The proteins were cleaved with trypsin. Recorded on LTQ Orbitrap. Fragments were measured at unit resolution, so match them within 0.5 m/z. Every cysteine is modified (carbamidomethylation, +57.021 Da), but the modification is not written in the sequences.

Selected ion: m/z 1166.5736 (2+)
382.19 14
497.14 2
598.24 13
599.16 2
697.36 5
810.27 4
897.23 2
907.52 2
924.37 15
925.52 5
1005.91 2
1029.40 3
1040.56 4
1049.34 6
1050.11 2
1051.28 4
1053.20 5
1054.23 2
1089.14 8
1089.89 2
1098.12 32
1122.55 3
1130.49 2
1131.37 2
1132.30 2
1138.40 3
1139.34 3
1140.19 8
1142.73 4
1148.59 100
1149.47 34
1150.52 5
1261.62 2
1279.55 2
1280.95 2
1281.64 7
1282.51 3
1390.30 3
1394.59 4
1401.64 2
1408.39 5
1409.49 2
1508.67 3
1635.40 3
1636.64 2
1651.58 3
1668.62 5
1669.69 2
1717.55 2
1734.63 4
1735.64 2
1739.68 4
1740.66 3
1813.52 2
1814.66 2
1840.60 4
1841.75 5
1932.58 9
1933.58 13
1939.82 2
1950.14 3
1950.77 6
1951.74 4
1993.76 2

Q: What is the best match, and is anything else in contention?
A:
  HPSAVTACNLDLENLVTDSNR(+6.02) (confident, 99%)

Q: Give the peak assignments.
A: 1148.59 (b11-H2O or y10-H2O); 1098.12 (y20²⁺); 924.37 (y8); 382.19 (y3); 1933.58 (b18-NH3); 598.24 (y5); 1932.58 (b18-H2O); 1281.64 (y11); 1950.77 (b18); 1049.34 (y19²⁺); 697.36 (y6); 1668.62 (y14); 1053.20 (y9); 925.52 (y8+i); 1841.75 (y16+i); 1408.39 (b13); 1734.63 (b16); 810.27 (y7); 1840.60 (y16); 1739.68 (y15); 1951.74 (b18+i); 1051.28 (b10); 1394.59 (y12); 1508.67 (y13); 1282.51 (y11+i); 1138.40 (a11); 1651.58 (y14-NH3); 1740.66 (y15+i); 1261.62 (b12-H2O); 497.14 (y4); 1717.55 (b16-NH3); 1005.91 (y18²⁺); 1735.64 (b16+i); 1993.76 (y18-NH3); 1669.69 (y14+i); 1054.23 (y9+i); 599.16 (y5+i); 1409.49 (b13+i); 1279.55 (b12); 1939.82 (y17)

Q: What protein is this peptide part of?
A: Coatomer subunit gamma-1 (Copg1, Q9QZE5), residues 318 to 338.

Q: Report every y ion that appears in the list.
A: y3, y4, y5, y6, y7, y8, y9, y11, y12, y13, y14, y15, y16, y17, y18, y19 and y20.

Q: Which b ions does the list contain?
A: b10, b12, b13, b16 and b18.

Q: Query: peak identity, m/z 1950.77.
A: m/z 1950.77 = b18; the first 18 residues (HPSAVTACNLDLENLVTD), charge 1+.